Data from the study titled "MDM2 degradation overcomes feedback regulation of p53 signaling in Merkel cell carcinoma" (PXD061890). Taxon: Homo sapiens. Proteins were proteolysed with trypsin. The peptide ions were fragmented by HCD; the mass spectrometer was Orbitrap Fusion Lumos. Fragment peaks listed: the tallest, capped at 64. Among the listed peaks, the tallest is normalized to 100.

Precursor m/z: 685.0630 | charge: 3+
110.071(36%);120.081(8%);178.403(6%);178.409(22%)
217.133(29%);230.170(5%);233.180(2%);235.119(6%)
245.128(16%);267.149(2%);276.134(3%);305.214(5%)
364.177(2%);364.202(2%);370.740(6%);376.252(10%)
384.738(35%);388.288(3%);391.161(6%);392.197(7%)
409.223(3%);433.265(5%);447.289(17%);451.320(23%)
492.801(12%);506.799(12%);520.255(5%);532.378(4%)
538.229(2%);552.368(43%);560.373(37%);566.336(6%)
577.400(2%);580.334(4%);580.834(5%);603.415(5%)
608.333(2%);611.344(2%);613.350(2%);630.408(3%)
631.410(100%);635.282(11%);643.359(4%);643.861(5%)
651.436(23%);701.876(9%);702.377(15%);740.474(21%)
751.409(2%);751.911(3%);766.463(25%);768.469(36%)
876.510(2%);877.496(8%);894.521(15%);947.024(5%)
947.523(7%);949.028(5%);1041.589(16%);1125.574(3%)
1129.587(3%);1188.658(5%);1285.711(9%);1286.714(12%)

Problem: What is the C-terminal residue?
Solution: Lysine, symbol K.

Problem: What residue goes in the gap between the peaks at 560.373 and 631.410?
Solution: Observed 71.037, residue mass 71.037, matched to alanine (A).

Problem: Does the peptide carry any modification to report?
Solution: Yes, modified as follows: a TMTpro tag on the N-terminus and a TMTpro tag on K13.

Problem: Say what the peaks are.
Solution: immonium H = 110.071 | immonium F = 120.081 | int PF-CO = 217.133 | int HP = 235.119 | int PF = 245.128 | int FQ = 276.134 | cleaved tag = 305.214 | b1 = 376.252 | b5^2+ = 384.738 | int FQD = 391.161 | int PFF = 392.197 | b6^2+ = 433.265 | b2 = 447.289 | y1 = 451.320 | b7^2+ = 506.799 | int PFFQ = 520.255 | a3 = 532.378 | int FFQD = 538.229 | y2 = 552.368 | b3 = 560.373 | b8^2+ = 580.334 | b8^2+ M+1 = 580.834 | a4 = 603.415 | b4 = 631.410 | int PFFQD = 635.282 | y8^2+ = 643.359 | y8^2+ M+1 = 643.861 | y3 = 651.436 | b10^2+ = 701.876 | b10^2+ M+1 = 702.377 | a5 = 740.474 | b11^2+ = 751.409 | b11^2+ M+1 = 751.911 | y4 = 766.463 | b5 = 768.469 | y5-H2O = 876.510 | y5-NH3 = 877.496 | y5 = 894.521 | y6 = 1041.589 | y7 = 1188.658 | y8 = 1285.711 | y8 M+1 = 1286.714

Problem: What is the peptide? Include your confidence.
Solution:
1. (tmtpro)-AALAHPFFQDVTK(tmtpro) (prob. 0.99)